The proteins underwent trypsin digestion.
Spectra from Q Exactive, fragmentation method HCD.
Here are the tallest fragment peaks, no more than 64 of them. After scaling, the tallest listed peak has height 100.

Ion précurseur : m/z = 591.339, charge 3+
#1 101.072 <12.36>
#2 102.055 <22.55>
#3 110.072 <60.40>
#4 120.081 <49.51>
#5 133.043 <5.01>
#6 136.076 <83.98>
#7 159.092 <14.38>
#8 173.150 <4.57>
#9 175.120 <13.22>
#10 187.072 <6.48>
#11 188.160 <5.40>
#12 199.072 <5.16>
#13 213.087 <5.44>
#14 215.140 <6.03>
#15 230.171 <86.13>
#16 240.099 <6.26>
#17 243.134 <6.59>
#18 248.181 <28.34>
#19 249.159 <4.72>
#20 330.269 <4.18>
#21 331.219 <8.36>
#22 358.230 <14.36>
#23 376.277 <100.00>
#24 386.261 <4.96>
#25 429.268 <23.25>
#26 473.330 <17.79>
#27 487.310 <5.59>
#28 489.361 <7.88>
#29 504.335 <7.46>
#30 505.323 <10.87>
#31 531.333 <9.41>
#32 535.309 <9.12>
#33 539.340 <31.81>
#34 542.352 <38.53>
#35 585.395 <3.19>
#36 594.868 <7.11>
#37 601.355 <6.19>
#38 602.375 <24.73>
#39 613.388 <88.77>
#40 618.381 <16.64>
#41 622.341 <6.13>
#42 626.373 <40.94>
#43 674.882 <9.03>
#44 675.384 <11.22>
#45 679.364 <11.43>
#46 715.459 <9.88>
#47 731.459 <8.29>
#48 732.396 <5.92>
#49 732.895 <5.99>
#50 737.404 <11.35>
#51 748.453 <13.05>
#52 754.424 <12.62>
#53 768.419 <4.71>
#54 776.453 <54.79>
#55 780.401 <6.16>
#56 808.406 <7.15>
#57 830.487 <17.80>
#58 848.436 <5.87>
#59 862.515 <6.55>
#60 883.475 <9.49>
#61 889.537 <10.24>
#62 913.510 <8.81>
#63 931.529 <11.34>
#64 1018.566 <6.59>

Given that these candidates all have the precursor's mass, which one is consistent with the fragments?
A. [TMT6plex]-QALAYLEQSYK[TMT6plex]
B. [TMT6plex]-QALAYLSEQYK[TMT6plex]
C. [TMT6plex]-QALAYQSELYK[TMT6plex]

It is A, [TMT6plex]-QALAYLEQSYK[TMT6plex]. How many b and y ions does each candidate match? 11 for A, 9 for B and 7 for C.

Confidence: near certain
Assigned peaks:
mz,ion
101.072,immonium Q
102.055,immonium E
136.076,immonium Y
215.140,internal LE-CO
230.171,tag ion
243.134,internal LE
358.230,b1
376.277,y1
429.268,b2
539.340,y2
542.352,b3
585.395,a4
613.388,b4
626.373,y3
737.404,y4-NH3
748.453,a5
754.424,y4
776.453,b5
883.475,y5
889.537,b6